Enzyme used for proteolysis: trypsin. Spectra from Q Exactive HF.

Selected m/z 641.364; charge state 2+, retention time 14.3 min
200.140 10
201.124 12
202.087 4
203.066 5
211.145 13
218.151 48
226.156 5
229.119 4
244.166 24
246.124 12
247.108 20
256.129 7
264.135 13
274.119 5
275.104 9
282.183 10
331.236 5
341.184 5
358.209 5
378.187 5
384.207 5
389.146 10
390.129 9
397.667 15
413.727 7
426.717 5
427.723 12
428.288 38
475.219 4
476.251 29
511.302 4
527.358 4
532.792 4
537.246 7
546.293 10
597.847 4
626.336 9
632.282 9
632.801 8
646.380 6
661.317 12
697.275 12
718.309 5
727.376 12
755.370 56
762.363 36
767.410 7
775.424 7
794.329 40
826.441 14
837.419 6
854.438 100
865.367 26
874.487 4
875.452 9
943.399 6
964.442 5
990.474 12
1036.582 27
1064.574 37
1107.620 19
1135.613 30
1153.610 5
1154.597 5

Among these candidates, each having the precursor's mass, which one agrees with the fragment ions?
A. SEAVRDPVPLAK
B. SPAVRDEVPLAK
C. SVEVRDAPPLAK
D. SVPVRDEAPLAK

B, sequence SPAVRDEVPLAK.

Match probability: 99%
Matched peaks: b(8)+ = 854.438 | b(7)+ = 755.370 | y(2)+ = 218.151 | y(4)+ = 428.288 | b(10)+ = 1064.574 | b(11)+ = 1135.613 | b(9)++ = 476.251 | a(10)+ = 1036.582 | a(11)+ = 1107.620 | a(8)+ = 826.441 | int(PL) = 211.145 | y(2)-NH3+ = 201.124 | a(7)+ = 727.376 | b(8)++ = 427.723 | int(PLA) = 282.183 | y(2)-H2O+ = 200.140 | b(3)+ = 256.129 | b(8)-NH3+ = 837.419 | b(7)++ = 378.187 | y(3)+ = 331.236 | y(5)+ = 527.358 | y(11)++ = 597.847 | int(EV) = 229.119 | b(10)++ = 532.792 | b(5)+ = 511.302
Probably mixed in: VVEESSDNTVAPC(cam)TC(cam)TR, 3+, precursor 642.29. Ions: y(4)+ = 537.246 | y(5)+ = 697.275 | y(6)+ = 794.329 | y(7)+ = 865.367 | y(8)+ = 964.442